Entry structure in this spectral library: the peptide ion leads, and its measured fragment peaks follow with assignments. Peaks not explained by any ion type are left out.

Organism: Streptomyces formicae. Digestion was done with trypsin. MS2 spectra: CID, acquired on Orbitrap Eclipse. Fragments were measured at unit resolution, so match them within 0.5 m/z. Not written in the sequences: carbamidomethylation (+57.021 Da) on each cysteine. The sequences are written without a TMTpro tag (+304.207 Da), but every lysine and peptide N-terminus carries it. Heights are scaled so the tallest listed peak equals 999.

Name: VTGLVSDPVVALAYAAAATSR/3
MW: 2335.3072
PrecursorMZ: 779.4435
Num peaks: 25
363.15 216 y3
416.21 260 y4-H2O
434.25 404 y4
487.25 180 y5-H2O or b2-H2O
505.30 424 y5 or b2
576.33 384 y6
629.32 220 y7-H2O
632.41 101 y13^2
636.39 275 b10^2
647.37 157 y7
671.92 753 b11^2
728.39 649 b12^2
763.92 602 b13^2
792.37 128 y8-H2O
810.44 489 y8
845.49 522 b14^2
881.00 999 b15^2
881.47 566 y9
916.53 887 y19^2 or b16^2
952.05 760 b17^2
976.55 167 b7
987.56 397 b18^2
994.59 105 y10
1038.06 171 b19^2
1072.62 134 b20-H2O^2
How sure: almost certain, 99%

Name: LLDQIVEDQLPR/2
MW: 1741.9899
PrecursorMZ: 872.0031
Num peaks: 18
418.24 205 b1
513.32 801 y4
531.35 163 b2
628.34 178 y5 or b3-H2O
646.44 793 b3
757.33 147 y6
774.32 136 b4
969.61 124 y8 or b6-NH3
986.62 167 b6
1097.57 698 y9
1115.63 234 b7
1212.63 364 y10
1213.56 133 y10 iso1
1230.64 999 b8
1231.61 182 b8 iso1
1325.69 472 y11
1358.78 132 b9
1471.81 209 b10
How sure: almost certain, 99%

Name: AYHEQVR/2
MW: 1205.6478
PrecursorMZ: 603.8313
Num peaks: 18
175.04 63 y1
348.21 75 a1
376.23 292 b1
384.25 56 y3-H2O
402.23 550 y3
403.13 147 y3 iso1
467.26 562 b5^2
516.74 411 b6^2
539.33 229 b2
595.31 999 precursor-H2O^2
648.37 54 a3
668.35 201 y5
676.48 195 b3
805.42 650 b4
831.48 478 y6
933.51 150 b5
1004.53 44 a6
1032.56 495 b6
How sure: almost certain, 99%

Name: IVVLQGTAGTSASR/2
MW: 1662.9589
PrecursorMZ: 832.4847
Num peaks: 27
390.25 153 a1
418.27 492 b1
517.34 339 b2
578.28 103 y6
616.45 516 b3
617.25 43 b3 iso1
649.24 68 y7
729.53 309 b4
807.37 303 y9
808.56 55 y9 iso1
823.51 642 precursor-H2O^2
857.44 142 b5
914.52 53 b6
918.33 90 y10-NH3
935.46 310 y10
1015.62 138 b7
1048.51 570 y11
1049.43 79 y11 iso1
1068.72 54 b8-H2O
1086.68 65 b8
1147.58 483 y12
1148.50 79 y12 iso1
1244.84 50 b10
1246.68 999 y13
1247.56 181 y13 iso1
1489.86 34 b13
1490.81 33 b13 iso1
How sure: almost certain, 99%

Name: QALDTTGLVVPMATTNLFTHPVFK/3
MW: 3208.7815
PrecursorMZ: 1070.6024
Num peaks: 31
433.29 89 b1
487.28 118 b2-NH3
598.38 140 y2
617.35 74 b3
732.49 270 b4
794.60 999 y4
795.51 316 y4 iso1
913.52 91 y5-H2O
931.61 107 y5
932.42 80 y5 iso1
934.40 119 b6
954.98 551 y14^2
991.48 136 b7
1004.50 214 y15^2
1016.03 125 b17^2
1032.60 219 y6
1033.68 123 y6 iso1
1053.68 94 y16^2
1104.66 202 b8
1105.64 108 b8 iso1
1179.70 205 y7
1180.66 80 y7 iso1
1199.66 108 b20-H2O^2
1203.69 328 b9
1204.66 262 b9 iso1
1209.12 151 b20^2
1240.13 210 y20^2
1302.79 966 b10
1303.80 708 b10 iso1
1389.67 132 y23^2 or y9-NH3
1908.01 210 y14
How sure: almost certain, 99%

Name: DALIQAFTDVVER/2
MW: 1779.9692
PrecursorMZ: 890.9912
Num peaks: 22
420.18 389 b1
491.21 284 b2
502.25 590 y4
604.33 506 b3
717.38 558 b4
718.38 158 y6
845.44 414 b5
865.39 232 y7
881.89 329 precursor-H2O^2
916.41 199 b6
936.42 205 y8
1047.44 211 y9-NH3
1063.52 159 b7
1064.51 602 y9
1177.58 564 y10
1279.68 648 b9
1280.50 175 b9 iso1
1290.77 235 y11
1361.76 999 y12
1362.68 180 y12 iso1
1378.64 153 b10
1606.81 325 b12
How sure: almost certain, 99%